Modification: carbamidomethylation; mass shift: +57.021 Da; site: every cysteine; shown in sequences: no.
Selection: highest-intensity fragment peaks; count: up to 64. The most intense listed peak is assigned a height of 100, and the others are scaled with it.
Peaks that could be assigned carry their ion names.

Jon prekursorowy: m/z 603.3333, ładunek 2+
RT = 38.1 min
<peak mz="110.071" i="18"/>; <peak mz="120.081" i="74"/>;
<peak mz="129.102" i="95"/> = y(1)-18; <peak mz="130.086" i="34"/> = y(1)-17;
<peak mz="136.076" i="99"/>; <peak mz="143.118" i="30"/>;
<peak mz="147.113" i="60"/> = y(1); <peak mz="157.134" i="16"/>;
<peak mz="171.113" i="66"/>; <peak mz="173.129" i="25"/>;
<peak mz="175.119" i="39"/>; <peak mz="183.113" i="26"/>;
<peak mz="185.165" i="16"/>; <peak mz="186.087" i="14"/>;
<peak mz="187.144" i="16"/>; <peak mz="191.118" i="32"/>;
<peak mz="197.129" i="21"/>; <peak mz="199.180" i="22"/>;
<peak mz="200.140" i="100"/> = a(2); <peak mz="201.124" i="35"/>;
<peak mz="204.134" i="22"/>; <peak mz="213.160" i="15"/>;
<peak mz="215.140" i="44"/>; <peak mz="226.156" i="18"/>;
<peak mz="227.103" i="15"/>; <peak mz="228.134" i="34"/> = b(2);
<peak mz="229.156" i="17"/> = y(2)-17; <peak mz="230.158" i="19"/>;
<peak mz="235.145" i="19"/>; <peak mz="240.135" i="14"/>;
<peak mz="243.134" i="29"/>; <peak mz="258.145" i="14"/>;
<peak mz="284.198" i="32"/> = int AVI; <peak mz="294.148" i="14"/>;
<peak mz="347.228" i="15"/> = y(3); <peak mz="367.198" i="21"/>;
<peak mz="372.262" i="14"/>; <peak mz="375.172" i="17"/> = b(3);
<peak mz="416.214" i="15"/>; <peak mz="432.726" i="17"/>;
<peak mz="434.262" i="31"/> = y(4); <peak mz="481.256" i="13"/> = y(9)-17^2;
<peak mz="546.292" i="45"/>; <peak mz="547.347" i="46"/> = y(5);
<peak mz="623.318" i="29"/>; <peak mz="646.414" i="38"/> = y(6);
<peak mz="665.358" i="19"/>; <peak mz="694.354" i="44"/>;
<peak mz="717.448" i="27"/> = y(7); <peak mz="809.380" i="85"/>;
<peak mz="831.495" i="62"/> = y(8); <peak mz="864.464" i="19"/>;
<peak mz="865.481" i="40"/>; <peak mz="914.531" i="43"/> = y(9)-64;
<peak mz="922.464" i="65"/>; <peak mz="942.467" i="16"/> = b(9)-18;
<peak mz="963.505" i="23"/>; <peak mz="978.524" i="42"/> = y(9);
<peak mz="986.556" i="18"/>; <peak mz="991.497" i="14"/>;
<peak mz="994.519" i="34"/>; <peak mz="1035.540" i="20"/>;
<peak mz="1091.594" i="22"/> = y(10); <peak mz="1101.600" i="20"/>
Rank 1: NLM(+15.99)NAVISTVK
Match probability: 99%
Competing matches: n/a
Modifications: oxidation on M3
Chemical formula: C51H92N14O17S
Theoretical neutral mass: 1204.6486 Da
Matched intensity: 36%
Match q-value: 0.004
Measured neutral mass: 1204.652 Da
Residues whose order the peaks leave open: T9-V10

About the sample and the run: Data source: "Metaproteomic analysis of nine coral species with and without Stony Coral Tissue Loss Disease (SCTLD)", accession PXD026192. Coral skeleton with tissue was lysed in 5% SDS by brushing and tip sonication, then reduced (DTT), alkylated (CAA) and trypsin-digested on micro S-traps; label-free bottom-up LC-MS/MS on an Orbitrap Fusion Lumos. Recorded for this sample: organism: Pseudodiploria clivosa; material: coral nubbin (tissue with skeleton). Peptides were produced with trypsin as the protease. Measured on Orbitrap Fusion Lumos.